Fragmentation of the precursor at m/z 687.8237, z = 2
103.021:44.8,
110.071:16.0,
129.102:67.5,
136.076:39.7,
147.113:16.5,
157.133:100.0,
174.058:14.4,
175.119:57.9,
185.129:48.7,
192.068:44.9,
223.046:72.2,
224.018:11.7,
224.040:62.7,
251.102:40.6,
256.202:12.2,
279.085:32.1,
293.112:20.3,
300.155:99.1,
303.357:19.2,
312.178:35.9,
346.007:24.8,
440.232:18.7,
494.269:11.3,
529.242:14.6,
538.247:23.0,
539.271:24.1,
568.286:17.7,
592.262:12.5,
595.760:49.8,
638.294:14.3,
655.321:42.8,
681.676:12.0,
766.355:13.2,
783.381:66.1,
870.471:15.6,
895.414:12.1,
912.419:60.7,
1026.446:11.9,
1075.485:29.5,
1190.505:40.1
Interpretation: ALDYEQSQQHR
How sure: confident, 99%
Chemical formula: C57H87N19O21
Bonds covered: 9 of 10
Protein: FAT atypical cadherin 1 (Fat1, A0A1L1SQU7)
Residues: 2372-2382
Organism: Mus musculus
Peaks accounted for: imm H = 110.071, imm Y = 136.076, a2 = 157.133, y1 = 175.119, b2 = 185.129, internal YE = 293.112, b3 = 300.155, y2 = 312.178, y3 = 440.232, y8-H2O^2 = 529.242, y8^2 = 538.247, y4 = 568.286, b5 = 592.262, y9^2 = 595.760, y5-NH3 = 638.294, y5 = 655.321, y6-NH3 = 766.355, y6 = 783.381, y7-NH3 = 895.414, y7 = 912.419, y8 = 1075.485, y9 = 1190.505

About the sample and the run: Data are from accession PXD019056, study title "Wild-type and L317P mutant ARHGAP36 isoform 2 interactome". Sample origin: Mus musculus. The sample: strain: NIH-3T3; material: fibroblast cells; treatment: retroviral transduction of ARHGAP36-LAP; time: 24 hours after transduction; medium: DMEM with 10% calf serum; extract: LAP tandem affinity purification (anti-GFP and S-protein beads), on-bead digest. Protease: trypsin.